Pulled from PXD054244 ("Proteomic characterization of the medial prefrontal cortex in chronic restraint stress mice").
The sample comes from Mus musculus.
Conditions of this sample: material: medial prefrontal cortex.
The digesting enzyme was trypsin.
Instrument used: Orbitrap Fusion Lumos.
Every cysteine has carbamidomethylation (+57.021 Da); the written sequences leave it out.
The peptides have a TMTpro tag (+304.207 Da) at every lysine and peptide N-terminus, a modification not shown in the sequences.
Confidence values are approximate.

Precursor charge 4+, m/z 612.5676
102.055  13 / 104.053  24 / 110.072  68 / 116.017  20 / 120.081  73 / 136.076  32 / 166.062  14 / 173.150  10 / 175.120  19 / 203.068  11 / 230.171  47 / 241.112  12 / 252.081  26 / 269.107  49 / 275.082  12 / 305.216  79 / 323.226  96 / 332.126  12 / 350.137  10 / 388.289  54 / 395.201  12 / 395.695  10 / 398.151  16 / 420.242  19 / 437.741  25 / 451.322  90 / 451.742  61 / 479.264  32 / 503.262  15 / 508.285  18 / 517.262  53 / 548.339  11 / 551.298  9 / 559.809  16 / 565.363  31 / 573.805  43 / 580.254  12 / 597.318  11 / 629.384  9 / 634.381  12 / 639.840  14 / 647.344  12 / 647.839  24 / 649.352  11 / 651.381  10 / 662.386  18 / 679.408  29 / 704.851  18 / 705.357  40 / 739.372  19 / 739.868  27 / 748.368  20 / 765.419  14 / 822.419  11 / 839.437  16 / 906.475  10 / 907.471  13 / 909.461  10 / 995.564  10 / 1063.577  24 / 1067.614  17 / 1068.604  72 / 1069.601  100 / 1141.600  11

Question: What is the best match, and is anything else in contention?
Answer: MHESLMLFDSICNNK (confidence 99%)

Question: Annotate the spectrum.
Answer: 102.06: immonium E | 104.05: immonium M | 110.07: immonium H | 120.08: immonium F | 305.22: intact tag | 332.13: internal FDS-H2O | 350.14: internal FDS | 395.20: b4²⁺ | 451.32: y1 | 451.74: b5²⁺ | 517.26: b6²⁺ | 548.34: y2-NH3 | 565.36: y2 | 573.81: b7²⁺ | 647.34: b8²⁺ | 662.39: y3-NH3 | 679.41: y3 | 704.85: b9²⁺ | 748.37: b10²⁺ | 822.42: y4-NH3 | 839.44: y4